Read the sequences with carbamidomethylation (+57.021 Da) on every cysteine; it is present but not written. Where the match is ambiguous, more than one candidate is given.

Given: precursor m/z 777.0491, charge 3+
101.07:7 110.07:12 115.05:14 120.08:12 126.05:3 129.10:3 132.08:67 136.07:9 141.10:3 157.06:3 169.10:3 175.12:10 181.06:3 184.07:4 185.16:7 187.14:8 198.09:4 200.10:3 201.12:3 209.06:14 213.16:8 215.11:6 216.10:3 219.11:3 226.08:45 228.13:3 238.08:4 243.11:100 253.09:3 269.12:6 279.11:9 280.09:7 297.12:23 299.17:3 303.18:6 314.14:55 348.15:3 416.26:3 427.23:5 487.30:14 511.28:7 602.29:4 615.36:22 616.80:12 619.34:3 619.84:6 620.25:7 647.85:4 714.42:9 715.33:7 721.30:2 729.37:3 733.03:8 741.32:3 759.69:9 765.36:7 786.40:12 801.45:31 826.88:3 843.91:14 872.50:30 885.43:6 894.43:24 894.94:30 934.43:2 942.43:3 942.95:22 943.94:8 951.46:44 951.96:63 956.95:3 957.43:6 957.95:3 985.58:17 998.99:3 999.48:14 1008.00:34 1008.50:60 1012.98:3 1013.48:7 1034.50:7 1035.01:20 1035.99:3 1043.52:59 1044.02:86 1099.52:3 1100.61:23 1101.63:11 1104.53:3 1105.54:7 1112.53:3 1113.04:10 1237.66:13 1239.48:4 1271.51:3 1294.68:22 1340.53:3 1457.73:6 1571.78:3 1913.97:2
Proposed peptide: NQALNTDNYGHDLASVQALQR as its M+1 isotope 0.90
Bond coverage: 19 of 20; From protein: Spectrin alpha chain, non-erythrocytic 1 (SPTAN1, Q13813); Species: Homo sapiens; Precursor neutral mass: 2328.125 Da (M+1 peak)
Marked peaks: 175.12 is y1, 303.18 is y2, 416.26 is y3, 487.30 is y4, 615.36 is y5, 714.42 is y6, 801.45 is y7, 872.50 is y8, 985.58 is y9, 1100.61 is y10, 1237.66 is y11, 619.34 is y11(2+), 1294.68 is y12, 647.85 is y12(2+), 1457.73 is y13, 729.37 is y13(2+), 1571.78 is y14, 786.40 is y14(2+), 843.91 is y15(2+), 894.43 is y16(2+), 951.46 is y17(2+), 1008.00 is y18(2+), 1043.52 is y19(2+), 243.11 is b2, 314.14 is b3, 427.23 is b4, 956.95 is b18(2+), 1013.48 is b19(2+), 885.43 is y16-18(2+), 942.95 is y17-17(2+), 998.99 is y18-18(2+), 999.48 is y18-17(2+), 1034.50 is y19-18(2+), 1035.01 is y19-17(2+), 226.08 is b2-17, 297.12 is b3-17, 215.11 is a2, 198.09 is internal-NT-18, 200.10 is internal-QA, 216.10 is internal-NT, 228.13 is internal-LN, 253.09 is internal-HD, 299.17 is internal-ALN, 101.07 is immonium Q, 110.07 is immonium H, 136.07 is immonium Y, 619.84 is y11(2+) M+1, 894.94 is y16(2+) M+1, 951.96 is y17(2+) M+1, 1008.50 is y18(2+) M+1, 1044.02 is y19(2+) M+1

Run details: The sample analysed here came from Homo sapiens. Recorded for this sample: fraction: 03. Digest: trypsin. Fragmentation | HCD.